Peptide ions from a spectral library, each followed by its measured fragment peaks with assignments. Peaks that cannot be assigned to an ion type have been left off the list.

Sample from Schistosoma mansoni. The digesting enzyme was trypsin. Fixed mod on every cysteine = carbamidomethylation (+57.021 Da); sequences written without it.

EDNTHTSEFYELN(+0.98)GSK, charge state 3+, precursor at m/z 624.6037
* 129.102 -> 28 (y1-H2O+)
* 130.086 -> 8 (y1-NH3+)
* 136.076 -> 100 (immonium Y)
* 147.113 -> 10 (y1+)
* 234.145 -> 13 (y2+)
* 239.115 -> 7 (TH internal)
* 265.119 -> 10 (YE-CO internal)
* 291.166 -> 51 (y3+)
* 293.113 -> 12 (YE internal)
* 388.184 -> 8 (y4-H2O+)
* 389.168 -> 9 (y4-NH3+)
* 406.193 -> 77 (y4+)
* 501.268 -> 7 (y5-H2O+)
* 519.278 -> 63 (y5+)
* 579.217 -> 14 (b5-H2O+)
* 597.225 -> 7 (b5+)
* 630.310 -> 29 (y6-H2O+)
* 648.320 -> 55 (y6+)
* 680.263 -> 24 (b6-H2O+)
* 767.295 -> 18 (b7-H2O+)
* 811.384 -> 57 (y7+)
* 896.338 -> 67 (b8-H2O+)
* 914.354 -> 14 (b8+)
* 958.452 -> 11 (y8+)
* 1043.405 -> 22 (b9-H2O+)
* 1061.417 -> 17 (b9+)
How sure: firm, 99%

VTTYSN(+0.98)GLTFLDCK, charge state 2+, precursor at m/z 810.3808
* 120.081 -> 94 (immonium F)
* 129.102 -> 98 (y1-H2O+)
* 130.086 -> 31 (y1-NH3+)
* 136.076 -> 100 (immonium Y)
* 147.113 -> 33 (y1+)
* 173.129 -> 89 (a2+)
* 183.113 -> 55 (b2-H2O+)
* 197.128 -> 17 (LT-H2O internal)
* 201.123 -> 92 (b2+)
* 215.139 -> 22 (LT internal)
* 229.118 -> 22 (LD internal)
* 237.122 -> 61 (TY-CO internal)
* 265.118 -> 16 (TY internal)
* 284.159 -> 63 (b3-H2O+)
* 307.143 -> 92 (y2+)
* 422.169 -> 34 (y3+)
* 535.255 -> 44 (y4+)
* 682.323 -> 38 (y5+)
* 783.369 -> 49 (y6+)
* 953.468 -> 45 (y8+)
* 1068.503 -> 39 (y9+)
* 1155.527 -> 73 (y10+)
How sure: firm, 99%